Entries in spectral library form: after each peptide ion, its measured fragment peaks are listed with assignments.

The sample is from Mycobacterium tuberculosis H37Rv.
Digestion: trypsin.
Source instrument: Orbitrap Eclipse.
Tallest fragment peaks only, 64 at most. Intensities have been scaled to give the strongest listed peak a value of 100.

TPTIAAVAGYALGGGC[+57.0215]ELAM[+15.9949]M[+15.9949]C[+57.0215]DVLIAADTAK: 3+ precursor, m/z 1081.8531
123.081 / 7
136.817 / 6
181.658 / 52
189.301 / 9
199.107 / 8 "b2"
205.228 / 8
213.127 / 7
275.771 / 9
319.196 / 19 "y3"
434.225 / 27 "y4"
505.265 / 29 "y5"
508.776 / 14 "y10(2+)"
555.315 / 25 "b6"
576.301 / 100 "y6"
624.379 / 14
654.382 / 24 "b7"
679.071 / 9
689.387 / 37 "y7"
725.419 / 11 "b8"
764.429 / 12 "b9-18"
802.470 / 41 "y8"
803.463 / 12
945.493 / 21 "b10"
954.499 / 11
1016.541 / 27 "b11"
1017.563 / 13
1073.518 / 11
1129.606 / 11 "b12"
1176.601 / 21 "y11"
1177.578 / 15
1541.698 / 14 "y14"
Conf.: 0.99